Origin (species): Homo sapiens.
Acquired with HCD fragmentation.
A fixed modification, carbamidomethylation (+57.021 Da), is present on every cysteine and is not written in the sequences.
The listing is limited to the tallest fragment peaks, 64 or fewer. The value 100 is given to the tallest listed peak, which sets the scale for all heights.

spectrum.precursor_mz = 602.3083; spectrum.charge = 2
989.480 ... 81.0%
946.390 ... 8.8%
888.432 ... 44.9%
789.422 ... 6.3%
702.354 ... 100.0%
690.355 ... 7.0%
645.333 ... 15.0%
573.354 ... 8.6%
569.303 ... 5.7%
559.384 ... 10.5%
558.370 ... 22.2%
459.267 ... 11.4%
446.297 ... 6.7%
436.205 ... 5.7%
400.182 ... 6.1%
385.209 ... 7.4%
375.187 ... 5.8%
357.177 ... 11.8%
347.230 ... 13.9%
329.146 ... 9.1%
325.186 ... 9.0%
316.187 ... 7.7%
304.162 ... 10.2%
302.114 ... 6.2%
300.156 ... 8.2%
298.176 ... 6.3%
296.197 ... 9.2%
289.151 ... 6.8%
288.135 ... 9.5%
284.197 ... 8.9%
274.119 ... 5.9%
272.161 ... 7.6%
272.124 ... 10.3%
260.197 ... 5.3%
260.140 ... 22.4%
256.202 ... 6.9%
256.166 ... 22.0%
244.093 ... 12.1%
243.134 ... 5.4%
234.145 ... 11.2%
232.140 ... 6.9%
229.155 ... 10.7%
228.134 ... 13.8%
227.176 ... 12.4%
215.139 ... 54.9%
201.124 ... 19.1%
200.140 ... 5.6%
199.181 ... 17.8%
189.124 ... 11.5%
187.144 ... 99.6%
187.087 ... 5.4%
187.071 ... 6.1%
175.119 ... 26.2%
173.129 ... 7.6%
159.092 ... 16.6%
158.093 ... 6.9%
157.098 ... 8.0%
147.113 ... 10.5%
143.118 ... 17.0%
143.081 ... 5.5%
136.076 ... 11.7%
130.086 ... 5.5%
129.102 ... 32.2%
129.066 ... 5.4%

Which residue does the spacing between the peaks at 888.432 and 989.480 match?
A difference of 101.048 is observed; it matches threonine (T), residue mass 101.048.

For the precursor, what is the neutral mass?
1202.602 Da, obtained as 2 × (m/z − 1.00728).

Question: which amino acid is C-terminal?
Arginine [R].

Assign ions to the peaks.
- y1-NH3, 158.093
- imm(W), 159.092
- y1, 175.119
- internal GQ[Deamidated], 187.071
- a2, 187.144
- internal NI-CO, 200.140
- b2, 215.139
- internal NI, 228.134
- y2, 232.140
- internal Q[Deamidated]N, 244.093
- internal TW-CO, 260.140
- internal TW, 288.135
- b3-H2O, 298.176
- b3, 316.187
- internal Q[Deamidated]NI, 357.177
- y8-NH3++, 436.205
- y4, 459.267
- y6, 645.333
- y7, 702.354
- y8, 888.432
- y9, 989.480

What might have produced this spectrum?
TITWGGQ[Deamidated]NIGR
Estimated confidence: 90%
Lower-ranked matches: TITWGGQN[Deamidated]IGR 5%
The site of the modification is ambiguous.

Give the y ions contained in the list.
y1, y2, y4, y6, y7, y8 and y9.

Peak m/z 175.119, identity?
The m/z 175.119 peak is y1, meaning the last residue (R), charge 1+.

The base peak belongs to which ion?
You are looking at y7 at m/z 702.354, which corresponds to the last 7 residues (GGQNIGR), charge 1+.